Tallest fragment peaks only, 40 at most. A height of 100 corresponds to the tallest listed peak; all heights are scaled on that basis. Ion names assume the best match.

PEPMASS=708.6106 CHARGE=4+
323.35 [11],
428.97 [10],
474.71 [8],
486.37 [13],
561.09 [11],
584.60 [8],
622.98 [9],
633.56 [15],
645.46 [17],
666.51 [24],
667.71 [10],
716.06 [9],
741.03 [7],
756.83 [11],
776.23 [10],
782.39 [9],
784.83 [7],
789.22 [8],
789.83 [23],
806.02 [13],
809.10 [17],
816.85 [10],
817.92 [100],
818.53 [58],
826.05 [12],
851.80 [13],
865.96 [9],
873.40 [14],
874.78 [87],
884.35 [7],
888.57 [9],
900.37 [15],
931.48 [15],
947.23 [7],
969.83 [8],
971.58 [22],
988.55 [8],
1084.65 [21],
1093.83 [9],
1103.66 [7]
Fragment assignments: 645.46 y5, 323.35 y5^2, 888.57 y7 +QD, 622.98 y10^2 +DLK, 666.51 y11^2 +S, 716.06 y12^2 +V, 789.83 y13^2 +F, 817.92 y14^2 +G, 931.48 y16^2 +LL, 900.37 b8, 971.58 b9 +A, 486.37 b9^2, 1084.65 b10 +L, 809.10 y14-H2O^2, 874.78 y15^2 or y23^3
Candidate sequences: {"(pyro)-QVGNKTEC(cam)ALLGFVSDLKQDYHAVR": 0.99}
Bond coverage: 10 of 24 | Neutral mass: 2830.413 Da

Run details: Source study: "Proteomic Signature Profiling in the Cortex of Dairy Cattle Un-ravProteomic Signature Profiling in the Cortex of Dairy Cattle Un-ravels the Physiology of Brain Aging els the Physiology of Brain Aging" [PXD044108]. The sample derives from Bos taurus. Recorded for this sample: material: brain cortex; health: healthy; treatment: adult (7-12 years). The proteins had been digested by trypsin. The instrument was LTQ Orbitrap, and the fragmentation method was CID. The fragment scans are low resolution (about ±0.5 m/z).